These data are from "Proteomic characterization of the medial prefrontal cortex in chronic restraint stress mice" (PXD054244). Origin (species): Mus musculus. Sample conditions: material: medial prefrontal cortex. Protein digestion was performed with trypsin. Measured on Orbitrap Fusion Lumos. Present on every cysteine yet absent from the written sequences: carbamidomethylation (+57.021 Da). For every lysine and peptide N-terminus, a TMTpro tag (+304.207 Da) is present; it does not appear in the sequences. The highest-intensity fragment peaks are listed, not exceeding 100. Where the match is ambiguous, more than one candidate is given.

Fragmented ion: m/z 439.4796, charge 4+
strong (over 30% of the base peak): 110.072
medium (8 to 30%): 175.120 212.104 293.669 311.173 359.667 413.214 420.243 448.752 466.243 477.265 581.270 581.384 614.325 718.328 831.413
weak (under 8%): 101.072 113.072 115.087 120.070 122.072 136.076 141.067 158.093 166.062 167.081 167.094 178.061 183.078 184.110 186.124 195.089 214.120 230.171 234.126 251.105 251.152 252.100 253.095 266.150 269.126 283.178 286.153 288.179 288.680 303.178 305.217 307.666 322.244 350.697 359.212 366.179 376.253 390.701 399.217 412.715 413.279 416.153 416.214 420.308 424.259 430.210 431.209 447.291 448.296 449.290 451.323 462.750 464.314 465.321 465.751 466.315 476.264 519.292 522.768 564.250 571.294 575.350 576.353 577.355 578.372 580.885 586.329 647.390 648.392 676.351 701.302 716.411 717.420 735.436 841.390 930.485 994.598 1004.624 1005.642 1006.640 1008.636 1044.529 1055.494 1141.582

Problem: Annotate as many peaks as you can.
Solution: [(175.120, "y1 +R"), (303.178, "y2 +Q"), (466.243, "y3 +Y"), (581.270, "y4 +D"), (718.328, "y5 +H"), (359.667, "y5^2"), (831.413, "y6 +L"), (416.214, "y6^2"), (930.485, "y7 +V"), (465.751, "y7^2"), (1044.529, "y8 +N"), (522.768, "y8^2"), (1141.582, "y9 +P"), (571.294, "y9^2"), (420.243, "b1 +D"), (477.265, "b2 +G"), (614.325, "b3 +H"), (307.666, "b3^2"), (413.214, "b5^2 +PN"), (462.750, "b6^2 +V"), (519.292, "b7^2 +L"), (158.093, "y1-NH3"), (286.153, "y2-NH3"), (564.250, "y4-NH3"), (701.302, "y5-NH3"), (586.329, "a3"), (167.094, "internal GH-CO"), (184.110, "internal PN-CO"), (186.124, "internal NV-CO"), (195.089, "internal GH"), (212.104, "internal PN"), (214.120, "internal NV"), (251.152, "internal LH"), (253.095, "internal HD"), (311.173, "internal PNV"), (366.179, "internal LHD"), (424.259, "internal PNVL"), (101.072, "Q immonium"), (110.072, "H immonium"), (136.076, "Y immonium"), (305.217, "whole tag")]

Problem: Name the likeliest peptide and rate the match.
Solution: DGHPNVLHDYQR
Posterior probability: 99%

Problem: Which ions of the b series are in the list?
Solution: b1, b2, b3, b5, b6 and b7.